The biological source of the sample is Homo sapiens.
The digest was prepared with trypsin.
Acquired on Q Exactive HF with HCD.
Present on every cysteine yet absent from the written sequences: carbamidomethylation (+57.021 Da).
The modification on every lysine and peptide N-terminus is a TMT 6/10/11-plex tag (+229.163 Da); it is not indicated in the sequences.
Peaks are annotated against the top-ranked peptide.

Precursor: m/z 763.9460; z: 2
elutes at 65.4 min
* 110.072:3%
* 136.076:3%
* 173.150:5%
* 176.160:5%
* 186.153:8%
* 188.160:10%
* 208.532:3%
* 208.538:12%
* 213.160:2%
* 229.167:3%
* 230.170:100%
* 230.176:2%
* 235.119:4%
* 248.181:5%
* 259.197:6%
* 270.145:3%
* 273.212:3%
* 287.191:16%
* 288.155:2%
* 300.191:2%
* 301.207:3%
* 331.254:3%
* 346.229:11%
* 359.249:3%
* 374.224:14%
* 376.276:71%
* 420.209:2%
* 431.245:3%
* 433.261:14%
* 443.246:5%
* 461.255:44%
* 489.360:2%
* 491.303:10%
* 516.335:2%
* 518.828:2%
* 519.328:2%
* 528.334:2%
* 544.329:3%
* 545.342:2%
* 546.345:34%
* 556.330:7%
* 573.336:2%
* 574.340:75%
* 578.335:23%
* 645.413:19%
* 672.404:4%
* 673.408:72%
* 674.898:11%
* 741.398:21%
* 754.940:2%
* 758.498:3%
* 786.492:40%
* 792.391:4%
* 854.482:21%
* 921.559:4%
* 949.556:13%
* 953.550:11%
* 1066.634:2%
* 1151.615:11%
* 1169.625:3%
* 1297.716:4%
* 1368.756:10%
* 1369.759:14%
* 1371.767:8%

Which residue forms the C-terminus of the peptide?
Lysine, i.e. K.

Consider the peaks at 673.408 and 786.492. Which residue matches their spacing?
A residue mass of 113.084, that of leucine or isoleucine (L/I), matches the observed gap of 113.084.

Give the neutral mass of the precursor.
It comes to 1525.877 Da, via (m/z − 1.00728) × 2.

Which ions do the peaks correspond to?
- intact tag, 230.170
- b4, 574.340
- b5, 673.408
- y1, 376.276
- b3, 461.255
- b6, 786.492
- a4, 546.345
- y3, 578.335
- y4, 741.398
- y5, 854.482
- a5, 645.413
- b1, 287.191
- b2, 374.224
- a3, 433.261
- b7, 949.556
- b9, 1151.615
- a2, 346.229
- y6, 953.550
- y2, 491.303
- b4-H2O, 556.330
- a1, 259.197
- b3-H2O, 443.246
- a7, 921.559
- a6, 758.498
- Y immonium, 136.076
- internal SSL-H2O, 270.145
- y1-NH3, 359.249
- internal LV, 213.160
- p-H2O^2, 754.940
- internal SLV, 300.191
- y7, 1066.634
- internal SSL, 288.155

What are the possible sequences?
GSSLVLYSDK
Est. probability: 99%

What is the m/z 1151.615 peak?
m/z 1151.615 is assigned as b9, that is, the first 9 residues (GSSLVLYSD), charge 1+.

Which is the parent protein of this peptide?
Sphingosine-1-phosphate lyase 1 (SGPL1, O95470), residues 360 to 369.

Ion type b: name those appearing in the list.
b1, b2, b3, b4, b5, b6, b7 and b9.